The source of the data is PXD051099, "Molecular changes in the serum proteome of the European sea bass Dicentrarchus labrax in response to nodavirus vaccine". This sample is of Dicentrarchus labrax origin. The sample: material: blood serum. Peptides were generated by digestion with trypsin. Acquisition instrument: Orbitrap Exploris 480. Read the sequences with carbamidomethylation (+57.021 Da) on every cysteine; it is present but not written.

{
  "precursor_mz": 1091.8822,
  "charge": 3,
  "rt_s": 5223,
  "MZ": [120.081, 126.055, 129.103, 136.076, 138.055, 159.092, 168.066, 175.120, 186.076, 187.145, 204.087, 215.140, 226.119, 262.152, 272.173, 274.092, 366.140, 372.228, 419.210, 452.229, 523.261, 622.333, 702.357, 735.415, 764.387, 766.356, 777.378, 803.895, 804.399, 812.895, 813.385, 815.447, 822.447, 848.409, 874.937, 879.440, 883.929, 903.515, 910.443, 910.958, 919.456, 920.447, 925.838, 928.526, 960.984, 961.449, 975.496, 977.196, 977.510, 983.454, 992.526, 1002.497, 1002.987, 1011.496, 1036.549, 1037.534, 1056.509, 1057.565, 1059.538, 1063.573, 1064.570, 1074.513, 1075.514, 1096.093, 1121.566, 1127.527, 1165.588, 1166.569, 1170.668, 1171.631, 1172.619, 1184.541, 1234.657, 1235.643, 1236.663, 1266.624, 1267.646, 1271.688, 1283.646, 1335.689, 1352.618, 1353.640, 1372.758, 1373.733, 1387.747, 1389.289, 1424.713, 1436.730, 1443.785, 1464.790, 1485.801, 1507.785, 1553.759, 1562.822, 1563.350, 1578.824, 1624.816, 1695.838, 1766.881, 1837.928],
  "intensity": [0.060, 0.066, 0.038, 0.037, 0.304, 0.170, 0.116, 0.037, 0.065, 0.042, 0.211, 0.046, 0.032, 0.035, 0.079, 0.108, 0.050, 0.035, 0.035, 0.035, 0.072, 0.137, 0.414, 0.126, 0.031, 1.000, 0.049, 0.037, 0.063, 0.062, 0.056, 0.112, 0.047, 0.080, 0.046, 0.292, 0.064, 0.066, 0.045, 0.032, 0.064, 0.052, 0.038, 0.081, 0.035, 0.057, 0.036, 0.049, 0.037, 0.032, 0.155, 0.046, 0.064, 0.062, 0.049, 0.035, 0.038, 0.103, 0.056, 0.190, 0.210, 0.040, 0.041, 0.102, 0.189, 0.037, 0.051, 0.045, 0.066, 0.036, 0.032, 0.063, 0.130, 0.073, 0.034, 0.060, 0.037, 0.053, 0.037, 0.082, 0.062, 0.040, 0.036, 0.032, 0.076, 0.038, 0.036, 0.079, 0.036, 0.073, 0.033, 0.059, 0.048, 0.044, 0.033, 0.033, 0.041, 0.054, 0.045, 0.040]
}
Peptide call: VSHQAVLSVDETGTEAAAATTLELIPYSM[+15.9949]PR
ID confidence: firm, 99%
Bonds covered: 23 of 30; From protein: Serpin domain-containing protein (LOC127368456, A0A8C4H2Q1)
Peak annotations: 136.076 = immonium Y, 175.120 = y1, 187.145 = internal-TL-CO, 215.140 = internal-TL, 272.173 = y2, 419.210 = y3, 452.229 = b4, 523.261 = b5, 622.333 = b6, 702.357 = y6-CH4SO, 735.415 = b7, 766.356 = y6, 777.378 = b15++, 803.895 = b16-H2O++, 804.399 = b16-H2O++ 13C, 812.895 = b16++, 815.447 = y7-CH4SO, 822.447 = b8, 848.409 = b17++, 874.937 = b18-H2O++, 879.440 = y7, 883.929 = b18++, 903.515 = b9-H2O, 910.443 = b19-H2O++, 919.456 = b19++, 928.526 = y8-CH4SO, 960.984 = b20-H2O++, 961.449 = b20-NH3++, 975.496 = y8-NH3, 992.526 = y8, 1011.496 = b21-H2O++, 1036.549 = b10, 1057.565 = y9-CH4SO, 1121.566 = y9, 1165.588 = b11, 1234.657 = y10, 1266.624 = b12, 1335.689 = y11, 1372.758 = y12-CH4SO, 1424.713 = b14, 1436.730 = y12, 1443.785 = y13-CH4SO, 1507.785 = y13, 1553.759 = b15, 1578.824 = y14, 1695.838 = b17, 1766.881 = b18, 1837.928 = b19